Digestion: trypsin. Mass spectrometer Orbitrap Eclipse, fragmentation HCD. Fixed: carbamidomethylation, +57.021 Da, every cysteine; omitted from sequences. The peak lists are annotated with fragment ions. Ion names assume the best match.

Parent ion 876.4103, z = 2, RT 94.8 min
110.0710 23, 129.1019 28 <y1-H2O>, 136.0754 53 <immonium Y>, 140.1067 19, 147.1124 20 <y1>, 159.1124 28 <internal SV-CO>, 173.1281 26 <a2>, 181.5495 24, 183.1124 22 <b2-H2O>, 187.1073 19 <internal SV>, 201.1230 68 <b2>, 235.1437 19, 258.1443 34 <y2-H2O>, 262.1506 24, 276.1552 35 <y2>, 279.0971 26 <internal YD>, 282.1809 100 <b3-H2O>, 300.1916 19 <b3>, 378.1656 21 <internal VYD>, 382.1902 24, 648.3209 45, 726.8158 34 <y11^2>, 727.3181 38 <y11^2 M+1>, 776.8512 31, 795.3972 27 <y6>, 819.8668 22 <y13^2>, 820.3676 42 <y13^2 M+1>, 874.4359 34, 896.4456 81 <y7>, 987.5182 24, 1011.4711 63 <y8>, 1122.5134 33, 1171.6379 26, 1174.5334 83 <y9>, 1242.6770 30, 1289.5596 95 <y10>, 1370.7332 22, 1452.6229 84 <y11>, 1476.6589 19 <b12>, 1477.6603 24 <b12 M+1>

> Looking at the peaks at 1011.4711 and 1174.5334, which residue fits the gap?
Here the gap is 163.0623, a match for tyrosine (Y) with its residue mass of 163.0633.

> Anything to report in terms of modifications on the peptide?
Negative.

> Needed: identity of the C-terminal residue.
It is lysine (K).

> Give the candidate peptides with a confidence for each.
ISVYDYDTFTRDEK
Match probability: 0.99

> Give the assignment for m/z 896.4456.
m/z 896.4456 is y7: the last 7 residues (TFTRDEK), charge 1+.